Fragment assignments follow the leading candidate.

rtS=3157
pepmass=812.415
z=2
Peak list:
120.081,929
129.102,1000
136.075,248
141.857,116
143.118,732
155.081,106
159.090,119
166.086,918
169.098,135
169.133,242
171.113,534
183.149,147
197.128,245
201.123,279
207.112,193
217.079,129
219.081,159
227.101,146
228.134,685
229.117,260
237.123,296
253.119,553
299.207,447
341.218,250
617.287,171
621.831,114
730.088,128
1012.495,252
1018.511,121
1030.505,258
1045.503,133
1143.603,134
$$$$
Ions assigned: Imm-F (120.08), a2 (143.12), y1 (166.09), b2 (171.11), internal SI (201.12), b3 (228.13), internal VE (229.12), y2 (253.12), b13^2 (621.83), b11-H2O (1012.50), b11 (1030.51), b12 (1143.60)
Leading candidate: GLGVSSANKESIVESF
Assignment confidence: highly likely
Competing matches: -
Formula: C70H114N18O26
Share of listed intensity explained: 55%
Bonds covered: 7 of 15
Observed mass: 1622.815 Da
Specificity: one end was not made by the enzyme
Order taken from the database: G1-L2, V4-S11

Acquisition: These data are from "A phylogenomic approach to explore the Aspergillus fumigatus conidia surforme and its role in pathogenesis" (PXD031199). Sample conditions: material: conidial surface peptides (trypsin shaving); medium: potato dextrose agar. The digesting enzyme was trypsin. Note that the instrument was Q Exactive HF.